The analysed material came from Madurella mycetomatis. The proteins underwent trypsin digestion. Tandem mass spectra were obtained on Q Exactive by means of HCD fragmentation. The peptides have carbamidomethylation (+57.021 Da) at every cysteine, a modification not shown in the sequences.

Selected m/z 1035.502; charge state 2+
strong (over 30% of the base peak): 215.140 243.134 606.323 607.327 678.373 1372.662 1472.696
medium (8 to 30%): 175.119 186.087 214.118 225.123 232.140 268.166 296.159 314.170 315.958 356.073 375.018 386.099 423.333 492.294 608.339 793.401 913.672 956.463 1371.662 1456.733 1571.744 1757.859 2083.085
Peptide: ELAAGGVTGNMLYDWFIGR
Certainty: probable, 90%
Elemental formula: C94H140N24O27S
Monoisotopic mass: 2069.0040 Da
Share of listed intensity explained: 63%
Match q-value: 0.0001
Protein's organism: Madurella mycetomatis
Precursor neutral mass: 2068.989 Da
Stretches of unproven order: E1-L2, A4-V7, G9-L12, F16-I17
Peak assignments: 175.119: y1, 186.087: int. AGG, 214.118: int. GGV, 215.140: a2, 225.123: b2-H2O, 232.140: y2, 243.134: b2, 296.159: b3-H2O, 314.170: b3, 492.294: y4, 678.373: y5, 793.401: y6, 956.463: y7, 1371.662: y11, 1372.662: y11 13C, 1472.696: y12